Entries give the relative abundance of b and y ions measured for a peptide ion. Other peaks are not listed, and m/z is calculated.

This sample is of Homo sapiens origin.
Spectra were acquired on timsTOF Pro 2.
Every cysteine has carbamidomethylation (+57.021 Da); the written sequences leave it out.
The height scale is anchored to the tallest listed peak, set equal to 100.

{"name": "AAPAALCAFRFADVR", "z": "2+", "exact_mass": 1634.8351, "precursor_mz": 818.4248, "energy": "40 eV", "masses": [274.187,311.171,382.208,495.293,607.320,1247.635,1362.662,1461.731], "heights": [100,12,30,52,12,12,70,30], "annotation": ["y2","b4","b5","b6","y5","b12","b13","b14"]}

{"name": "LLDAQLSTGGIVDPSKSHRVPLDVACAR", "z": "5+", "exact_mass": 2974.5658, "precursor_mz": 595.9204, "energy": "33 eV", "masses": [227.175,342.202,406.187,477.224,541.298,576.292,578.816,647.346,690.862,754.909,798.425,798.436,846.952,901.456,904.465,953.999,1293.684], "heights": [29,29,54,45,52,65,38,32,33,32,96,54,68,68,100,71,16], "annotation": ["b2","b3","y3","y4","b5","y5","y10^2","y11^2","y12^2","y13^2","y14^2","b16^2","y15^2","y8","y16^2","y17^2","y11"]}

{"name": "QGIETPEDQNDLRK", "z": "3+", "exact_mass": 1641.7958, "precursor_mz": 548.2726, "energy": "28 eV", "masses": [299.171,387.217,416.298,428.214,509.252,557.778,608.302,645.368,672.823,729.365,773.426,888.453,1017.496,1114.549,1215.596], "heights": [17,47,31,7,45,100,49,17,27,20,15,13,7,39,7], "annotation": ["b3","y6^2","y3","b4","y8^2","y9^2","y10^2","y5","y11^2","y12^2","y6","y7","y8","y9","y10"]}

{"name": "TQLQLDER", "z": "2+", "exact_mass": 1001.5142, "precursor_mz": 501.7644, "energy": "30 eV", "masses": [230.114,304.162,343.198,419.188,471.256,532.273,660.331,699.367,773.415,901.474], "heights": [67,67,29,38,9,44,47,9,100,11], "annotation": ["b2","y2","b3","y3","b4","y4","y5","b6","y6","y7"]}

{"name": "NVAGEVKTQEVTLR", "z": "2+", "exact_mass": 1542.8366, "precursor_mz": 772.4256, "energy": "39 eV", "masses": [214.119,285.156,342.177,389.251,471.220,488.319,570.288,617.362,745.420,846.468,974.563,1056.532,1073.631,1202.674,1259.695,1330.733], "heights": [58,35,76,38,47,13,77,36,77,100,32,15,49,38,14,63], "annotation": ["b2","b3","b4","y3","b5","y4","b6","y5","y6","y7","y8","b10","y9","y10","y11","y12"]}

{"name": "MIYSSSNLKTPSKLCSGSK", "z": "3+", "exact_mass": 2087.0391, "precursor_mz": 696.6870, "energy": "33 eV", "masses": [482.250,538.229,775.916,840.933,866.440,922.465,963.493,979.007,1192.635], "heights": [18,77,42,50,74,100,18,50,50], "annotation": ["y9^2","y5","b14^2","y16^2","y8","y17^2","y9","y18^2","y11"]}

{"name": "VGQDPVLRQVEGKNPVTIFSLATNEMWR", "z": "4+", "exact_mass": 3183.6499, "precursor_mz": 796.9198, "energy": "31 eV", "masses": [361.198,368.166,400.183,418.690,492.239,497.277,510.750,546.812,611.333,621.281,627.800,639.844,709.388,735.324,836.372,858.973,907.409,909.497,966.039,993.548,1020.493,1039.573,1083.089,1092.616,1096.562,1107.525,1139.631,1221.659,1225.674,1254.594,1406.775,1468.725,1520.818], "heights": [63,28,24,22,72,86,80,11,39,76,51,29,49,53,100,10,67,26,40,27,31,63,34,70,11,51,52,12,35,40,10,10,45], "annotation": ["y2","y5^2","b4","y6^2","y3","b9^2","y8^2","b10^2","b11^2","y4","y10^2","b12^2","b7","y5","y6","b16^2","y7","b17^2","b18^2","b9","y8","b19^2","b20^2","b10","y19^2","y9","b21^2","b11","b23^2","y10","b13","y12","b14"]}

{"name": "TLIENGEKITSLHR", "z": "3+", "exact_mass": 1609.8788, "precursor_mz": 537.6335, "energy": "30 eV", "masses": [215.139,425.262,427.764,457.266,512.294,520.796,577.817,613.342,642.339,698.881,726.426,755.423,854.521,1154.628], "heights": [100,13,71,67,27,59,73,39,84,70,66,66,30,13], "annotation": ["b2","y3","y7^2","b4","y4","y9^2","y10^2","y5","y11^2","y12^2","y6","y13^2","y7","y10"]}

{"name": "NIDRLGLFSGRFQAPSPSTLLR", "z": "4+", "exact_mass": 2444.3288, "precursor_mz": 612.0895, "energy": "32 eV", "masses": [502.335,589.367,686.420,752.905,758.915,870.504,929.520], "heights": [75,23,100,71,48,38,62], "annotation": ["y4","y5","y6","b13^2","y14^2","y8","b8"]}

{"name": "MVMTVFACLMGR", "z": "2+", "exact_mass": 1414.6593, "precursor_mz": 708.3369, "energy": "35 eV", "masses": [231.116,362.157,363.181,463.204,476.265,636.296,707.333,709.341,854.401,953.470,1054.517,1185.558,1284.626], "heights": [32,27,24,24,34,50,61,26,100,50,29,49,41], "annotation": ["b2","b3","y3","b4","y4","y5","y6","b6","y7","y8","y9","y10","y11"]}